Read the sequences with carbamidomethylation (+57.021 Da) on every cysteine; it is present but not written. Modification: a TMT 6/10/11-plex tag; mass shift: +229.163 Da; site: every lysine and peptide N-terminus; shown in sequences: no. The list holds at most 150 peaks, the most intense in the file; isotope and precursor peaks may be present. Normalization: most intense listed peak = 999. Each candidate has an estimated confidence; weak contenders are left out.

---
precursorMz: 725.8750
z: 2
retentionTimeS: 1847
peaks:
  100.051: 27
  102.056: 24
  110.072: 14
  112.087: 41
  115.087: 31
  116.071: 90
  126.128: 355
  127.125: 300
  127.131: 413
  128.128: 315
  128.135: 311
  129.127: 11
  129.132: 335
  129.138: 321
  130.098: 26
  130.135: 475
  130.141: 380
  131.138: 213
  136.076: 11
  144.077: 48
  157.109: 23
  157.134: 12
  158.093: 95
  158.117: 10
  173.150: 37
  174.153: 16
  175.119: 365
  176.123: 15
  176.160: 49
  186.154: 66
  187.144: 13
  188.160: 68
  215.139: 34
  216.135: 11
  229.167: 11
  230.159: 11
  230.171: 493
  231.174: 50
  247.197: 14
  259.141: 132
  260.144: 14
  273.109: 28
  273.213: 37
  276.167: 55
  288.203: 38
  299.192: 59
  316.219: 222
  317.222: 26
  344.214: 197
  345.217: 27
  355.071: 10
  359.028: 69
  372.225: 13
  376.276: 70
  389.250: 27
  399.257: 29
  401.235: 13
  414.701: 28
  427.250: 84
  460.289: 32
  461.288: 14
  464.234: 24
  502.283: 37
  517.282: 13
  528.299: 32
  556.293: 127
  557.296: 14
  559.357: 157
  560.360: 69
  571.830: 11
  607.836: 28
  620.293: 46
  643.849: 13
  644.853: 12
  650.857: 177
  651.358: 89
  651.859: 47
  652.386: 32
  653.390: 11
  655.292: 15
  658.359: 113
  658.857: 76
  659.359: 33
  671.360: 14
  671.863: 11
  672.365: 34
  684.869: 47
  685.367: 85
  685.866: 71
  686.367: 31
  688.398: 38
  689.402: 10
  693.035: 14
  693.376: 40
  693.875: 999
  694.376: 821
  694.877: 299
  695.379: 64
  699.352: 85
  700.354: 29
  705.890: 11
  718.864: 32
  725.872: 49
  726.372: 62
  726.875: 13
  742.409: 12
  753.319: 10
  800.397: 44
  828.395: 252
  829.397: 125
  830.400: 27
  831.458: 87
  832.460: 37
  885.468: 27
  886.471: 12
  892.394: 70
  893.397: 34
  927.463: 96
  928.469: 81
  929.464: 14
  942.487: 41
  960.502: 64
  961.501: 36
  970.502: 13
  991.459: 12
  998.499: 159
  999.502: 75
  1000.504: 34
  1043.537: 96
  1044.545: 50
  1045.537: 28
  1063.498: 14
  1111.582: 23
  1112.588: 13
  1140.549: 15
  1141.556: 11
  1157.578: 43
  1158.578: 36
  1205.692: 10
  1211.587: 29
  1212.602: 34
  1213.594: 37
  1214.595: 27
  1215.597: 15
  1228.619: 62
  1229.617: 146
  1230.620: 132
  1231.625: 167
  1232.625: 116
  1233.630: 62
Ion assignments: y1 +R at 175.119 | y2 +T at 276.167 | y3 +I at 389.250 | y4 +A at 460.289 | y5 +V at 559.357 | y6 +E at 688.398 | y7 +E(me) at 831.458 | y8 +E at 960.502 | b1 +N at 344.214 | b3 +M(ox)E at 620.293 | b5 +E(me)E at 892.394 | b6 +V at 991.459 | y1-H2O at 157.109 | y1-NH3 at 158.093 | y2-NH3 at 259.141 | y3-NH3 at 372.225 | y8-H2O at 942.487 | y9-CH4SO at 1043.537 | b2-CH4SO at 427.250 | b3-CH4SO at 556.293 | b4-CH4SO at 699.352 | b5-CH4SO at 828.395 | b6-CH4SO at 927.463 | b7-CH4SO at 998.499 | b8-CH4SO at 1111.582 | b8-H2O at 1157.578 | a1 at 316.219 | precursor-CH4SO^2 at 693.875 | precursor^2 at 725.872 | immonium E at 102.056 | immonium R-NH3 at 112.087 | intact tag at 230.171 | tag reporter at 126.128 | tag reporter at 127.125 | tag reporter at 127.131 | tag reporter at 128.128 | tag reporter at 128.135 | tag reporter at 129.127 | tag reporter at 129.132 | tag reporter at 129.138 | tag reporter at 130.135 | tag reporter at 130.141 | tag reporter at 131.138 | y1 iso1 at 176.123 | intact tag iso1 at 231.174 | y2-NH3 iso1 at 260.144 | a1 iso1 at 317.222 | b1 iso1 at 345.217 | y4 iso1 at 461.288 | b3-CH4SO iso1 at 557.296 | y5 iso1 at 560.360 | y6 iso1 at 689.402 | precursor-CH4SO^2 iso1 at 694.376 | precursor-CH4SO^2 iso2 at 694.877 | precursor-CH4SO^2 iso3 at 695.379 | b4-CH4SO iso1 at 700.354 | precursor^2 iso1 at 726.372 | precursor^2 iso2 at 726.875 | b5-CH4SO iso1 at 829.397 | b5-CH4SO iso2 at 830.400 | y7 iso1 at 832.460 | b5 iso1 at 893.397 | b6-CH4SO iso1 at 928.469 | y8 iso1 at 961.501 | b7-CH4SO iso1 at 999.502 | b7-CH4SO iso2 at 1000.504 | y9-CH4SO iso1 at 1044.545 | b8-CH4SO iso1 at 1112.588 | b8-H2O iso1 at 1158.578
Potential peptides:
* NM(ox)EE(me)EVAITR (0.85)
* NM(ox)EEE(me)VAITR (0.05)
The doubt is over which residue is modified.
Modifications: oxidation on M2 and methylation on E4 | Theoretical neutral mass: 1449.7336 Da | Error: +1.2 ppm | Explained intensity: 75% | Protein match: 2-oxoglutarate dehydrogenase complex component E1 (Ogdh, Q60597) | Organism: Mus musculus | Neutral mass: 1449.735 Da | Residues the ladder does not order: none

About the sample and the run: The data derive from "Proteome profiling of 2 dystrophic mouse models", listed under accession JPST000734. Source organism: Mus musculus. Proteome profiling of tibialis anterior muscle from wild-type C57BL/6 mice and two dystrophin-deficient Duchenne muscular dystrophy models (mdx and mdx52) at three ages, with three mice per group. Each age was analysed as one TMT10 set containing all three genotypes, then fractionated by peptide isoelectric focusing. Sample details: strain: C57BL/6 background; material: tibialis anterior muscle; health: mixed: healthy and Duchenne muscular dystrophy models; time: 80 weeks of age; multiplexed genotypes: wild type, mdx, mdx52 (3 mice each); fraction: IEF fraction 49. The digestion used trypsin. Mass spectrometer Q Exactive, fragmentation HCD.